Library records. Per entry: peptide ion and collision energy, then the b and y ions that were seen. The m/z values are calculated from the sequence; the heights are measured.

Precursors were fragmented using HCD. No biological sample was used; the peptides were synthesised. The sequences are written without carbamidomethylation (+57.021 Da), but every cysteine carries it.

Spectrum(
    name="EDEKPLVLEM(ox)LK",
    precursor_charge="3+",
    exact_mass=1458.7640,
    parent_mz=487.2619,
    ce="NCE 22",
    peaks=[
    (147.113, 20, "y1"),
    (245.077, 20, "b2"),
    (260.197, 20, "y2"),
    (268.641, 20, "y4^2+"),
    (325.183, 530, "y5^2+"),
    (374.717, 100, "y6^2+"),
    (406.213, 30, "b7^2+"),
    (407.232, 80, "y3"),
    (479.786, 50, "y8^2+"),
    (536.275, 550, "y4"),
    (543.833, 50, "y9^2+"),
    (608.354, 70, "y10^2+"),
    (649.359, 1000, "y5"),
    (665.868, 50, "y11^2+"),
    (712.351, 50, "b6"),
    (748.427, 110, "y6"),
    (811.420, 50, "b7"),
    (958.564, 10, "y8")
]
)

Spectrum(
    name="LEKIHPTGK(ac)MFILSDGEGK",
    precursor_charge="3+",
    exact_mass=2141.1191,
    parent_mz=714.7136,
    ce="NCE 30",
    peaks=[
    (147.113, 220, "y1"),
    (204.134, 200, "y2"),
    (243.134, 240, "b2"),
    (371.229, 100, "b3"),
    (390.198, 250, "y4"),
    (484.313, 50, "b4"),
    (505.225, 130, "y5"),
    (523.803, 300, "b9^2+"),
    (589.324, 260, "b10^2+"),
    (592.257, 640, "y6"),
    (621.372, 220, "b5"),
    (662.858, 370, "b11^2+"),
    (705.341, 1000, "y7"),
    (719.400, 220, "b12^2+"),
    (761.385, 250, "y14^2+"),
    (775.942, 40, "b13^2+"),
    (818.425, 530, "y8"),
    (829.914, 50, "y15^2+"),
    (886.456, 30, "y16^2+"),
    (950.503, 210, "y17^2+"),
    (965.494, 390, "y9"),
    (1015.025, 110, "y18^2+"),
    (1046.599, 130, "b9"),
    (1096.534, 150, "y10"),
    (1177.640, 130, "b10"),
    (1323.661, 70, "y12"),
    (1324.708, 120, "b11")
]
)

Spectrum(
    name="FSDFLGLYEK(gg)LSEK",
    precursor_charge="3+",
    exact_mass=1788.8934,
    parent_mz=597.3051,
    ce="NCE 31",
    peaks=[
    (147.113, 150, "y1"),
    (235.108, 450, "b2"),
    (276.155, 90, "y2"),
    (350.135, 570, "b3"),
    (359.708, 30, "y5^2+"),
    (363.187, 380, "y3"),
    (424.230, 80, "y6^2+"),
    (476.271, 290, "y4"),
    (497.203, 70, "b4"),
    (505.761, 410, "y7^2+"),
    (562.303, 110, "y8^2+"),
    (590.814, 180, "y9^2+"),
    (610.287, 50, "b5"),
    (647.356, 260, "y10^2+"),
    (667.309, 210, "b6"),
    (718.409, 470, "y5"),
    (720.890, 170, "y11^2+"),
    (778.404, 240, "y12^2+"),
    (780.393, 140, "b7"),
    (821.920, 380, "y13^2+"),
    (822.401, 240, "b13^2+"),
    (847.452, 720, "y6"),
    (1010.515, 1000, "y7"),
    (1123.599, 200, "y8"),
    (1180.621, 710, "y9"),
    (1293.705, 100, "y10")
]
)

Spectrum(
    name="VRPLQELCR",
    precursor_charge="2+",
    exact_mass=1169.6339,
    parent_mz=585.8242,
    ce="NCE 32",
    peaks=[
    (175.119, 490, "y1"),
    (256.177, 300, "b2"),
    (297.690, 40, "b5^2+"),
    (335.150, 50, "y2"),
    (362.211, 80, "b6^2+"),
    (418.753, 30, "b7^2+"),
    (448.234, 340, "y3"),
    (458.239, 270, "y7^2+"),
    (466.314, 110, "b4"),
    (594.372, 180, "b5"),
    (705.335, 150, "y5"),
    (723.415, 620, "b6"),
    (818.419, 70, "y6"),
    (836.499, 320, "b7"),
    (915.472, 1000, "y7"),
    (996.530, 260, "b8")
]
)

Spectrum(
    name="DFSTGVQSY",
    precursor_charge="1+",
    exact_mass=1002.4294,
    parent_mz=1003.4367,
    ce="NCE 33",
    peaks=[
    (182.081, 1000, "y1"),
    (263.103, 607, "b2"),
    (269.113, 214, "y2"),
    (350.135, 339, "b3"),
    (397.172, 589, "y3"),
    (451.182, 54, "b4"),
    (496.240, 54, "y4"),
    (508.204, 911, "b5"),
    (607.272, 447, "b6"),
    (654.309, 89, "y6"),
    (735.331, 71, "b7"),
    (741.341, 36, "y7"),
    (822.363, 36, "b8")
]
)

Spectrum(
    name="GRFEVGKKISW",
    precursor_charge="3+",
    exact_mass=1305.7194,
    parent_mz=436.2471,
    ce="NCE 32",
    peaks=[
    (205.097, 450, "y1"),
    (214.130, 120, "b2"),
    (245.624, 50, "b4^2+"),
    (292.129, 250, "y2"),
    (359.716, 90, "y6^2+"),
    (361.198, 130, "b3"),
    (409.250, 80, "y7^2+"),
    (451.764, 260, "b8^2+"),
    (490.241, 1000, "b4"),
    (508.306, 370, "b9^2+"),
    (533.308, 100, "y4"),
    (551.822, 330, "b10^2+"),
    (589.309, 150, "b5"),
    (646.331, 160, "b6"),
    (661.403, 60, "y5"),
    (718.425, 210, "y6"),
    (774.426, 290, "b7"),
    (817.493, 20, "y7"),
    (902.521, 60, "b8")
]
)

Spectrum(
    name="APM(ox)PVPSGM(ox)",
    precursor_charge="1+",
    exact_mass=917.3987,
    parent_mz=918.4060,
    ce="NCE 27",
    peaks=[
    (169.097, 10, "b2"),
    (223.075, 20, "y2"),
    (310.107, 20, "y3"),
    (316.133, 90, "b3"),
    (407.159, 980, "y4"),
    (413.185, 50, "b4"),
    (506.228, 20, "y5"),
    (512.254, 1000, "b5"),
    (603.281, 550, "y6"),
    (609.307, 20, "b6"),
    (696.339, 50, "b7"),
    (750.316, 80, "y7"),
    (753.360, 50, "b8"),
    (847.369, 60, "y8")
]
)

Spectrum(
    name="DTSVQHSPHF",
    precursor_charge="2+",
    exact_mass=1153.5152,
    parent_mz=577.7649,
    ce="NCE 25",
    peaks=[
    (166.086, 170, "y1"),
    (217.082, 140, "b2"),
    (303.145, 220, "y2"),
    (304.114, 90, "b3"),
    (376.677, 60, "y6^2+"),
    (400.198, 230, "y3"),
    (403.182, 70, "b4"),
    (426.212, 140, "y7^2+"),
    (469.728, 570, "y8^2+"),
    (487.230, 260, "y4"),
    (495.225, 1000, "b9^2+"),
    (520.251, 600, "y9^2+"),
    (531.241, 70, "b5"),
    (624.289, 330, "y5"),
    (668.300, 180, "b6"),
    (752.347, 280, "y6"),
    (755.332, 120, "b7"),
    (851.416, 120, "y7"),
    (852.385, 80, "b8"),
    (938.448, 180, "y8"),
    (989.444, 30, "b9")
]
)

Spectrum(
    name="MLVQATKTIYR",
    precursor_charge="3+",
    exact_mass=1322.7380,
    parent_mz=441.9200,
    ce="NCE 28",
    peaks=[
    (175.119, 40, "y1"),
    (245.132, 160, "b2"),
    (338.182, 50, "y2"),
    (340.708, 20, "y5^2+"),
    (344.200, 10, "b3"),
    (391.232, 20, "y6^2+"),
    (426.751, 100, "y7^2+"),
    (451.266, 50, "y3"),
    (490.780, 300, "y8^2+"),
    (540.314, 1000, "y9^2+"),
    (552.314, 200, "y4"),
    (596.856, 700, "y10^2+"),
    (680.409, 90, "y5"),
    (781.457, 160, "y6"),
    (852.494, 330, "y7"),
    (980.552, 110, "y8")
]
)

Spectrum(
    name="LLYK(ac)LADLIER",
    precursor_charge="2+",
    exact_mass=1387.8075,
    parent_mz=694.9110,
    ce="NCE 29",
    peaks=[
    (175.119, 70, "y1"),
    (227.175, 370, "b2"),
    (304.162, 120, "y2"),
    (390.239, 50, "b3"),
    (417.246, 90, "y3"),
    (500.295, 90, "y8^2+"),
    (530.330, 170, "y4"),
    (560.344, 200, "b4"),
    (581.827, 570, "y9^2+"),
    (638.369, 50, "y10^2+"),
    (645.357, 200, "y5"),
    (673.428, 60, "b5"),
    (716.394, 720, "y6"),
    (744.465, 10, "b6"),
    (829.478, 1000, "y7"),
    (859.492, 40, "b7"),
    (972.576, 20, "b8"),
    (999.583, 460, "y8"),
    (1162.647, 510, "y9")
]
)

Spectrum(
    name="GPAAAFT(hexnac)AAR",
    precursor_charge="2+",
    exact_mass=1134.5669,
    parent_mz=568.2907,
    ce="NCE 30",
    peaks=[
    (155.081, 710, "b2"),
    (175.119, 180, "y1"),
    (226.119, 800, "b3"),
    (246.156, 30, "y2"),
    (297.156, 480, "b4"),
    (317.193, 110, "y3"),
    (368.193, 270, "b5"),
    (515.261, 110, "b6"),
    (621.320, 160, "y4"),
    (768.389, 600, "y5"),
    (839.426, 1000, "y6"),
    (910.463, 730, "y7"),
    (981.500, 590, "y8")
]
)